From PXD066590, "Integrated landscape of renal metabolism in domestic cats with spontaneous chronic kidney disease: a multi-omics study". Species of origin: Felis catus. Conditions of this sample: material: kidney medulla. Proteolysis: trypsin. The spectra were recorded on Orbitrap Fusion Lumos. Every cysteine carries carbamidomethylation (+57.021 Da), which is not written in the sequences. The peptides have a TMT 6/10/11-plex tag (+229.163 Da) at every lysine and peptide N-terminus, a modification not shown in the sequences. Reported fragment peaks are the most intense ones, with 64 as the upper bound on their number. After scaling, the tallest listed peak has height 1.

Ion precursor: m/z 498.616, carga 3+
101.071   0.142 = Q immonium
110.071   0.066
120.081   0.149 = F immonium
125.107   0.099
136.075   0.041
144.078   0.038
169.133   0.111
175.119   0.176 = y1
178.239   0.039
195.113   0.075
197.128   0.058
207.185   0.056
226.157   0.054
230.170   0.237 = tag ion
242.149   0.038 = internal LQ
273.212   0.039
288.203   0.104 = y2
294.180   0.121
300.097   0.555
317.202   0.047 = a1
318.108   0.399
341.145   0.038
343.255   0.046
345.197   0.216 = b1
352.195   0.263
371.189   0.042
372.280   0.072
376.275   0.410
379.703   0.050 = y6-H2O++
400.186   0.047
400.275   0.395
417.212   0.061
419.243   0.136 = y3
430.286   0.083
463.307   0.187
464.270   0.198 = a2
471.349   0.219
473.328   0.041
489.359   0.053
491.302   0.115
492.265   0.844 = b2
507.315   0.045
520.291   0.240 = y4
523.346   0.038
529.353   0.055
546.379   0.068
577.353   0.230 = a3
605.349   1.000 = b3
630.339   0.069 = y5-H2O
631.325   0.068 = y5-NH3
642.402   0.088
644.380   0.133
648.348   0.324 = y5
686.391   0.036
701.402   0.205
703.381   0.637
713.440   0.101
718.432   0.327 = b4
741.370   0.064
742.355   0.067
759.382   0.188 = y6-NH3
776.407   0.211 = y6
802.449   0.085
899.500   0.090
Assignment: DFLLQQTMLR
P(correct): 0.99
Elemental formula: C64[13C]4H113N16[15N]O18S | Calculated monoisotopic mass: 1492.8275 Da | Matched intensity: 47% | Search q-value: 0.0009 | Species: Felis catus | Observed mass: 1492.826 Da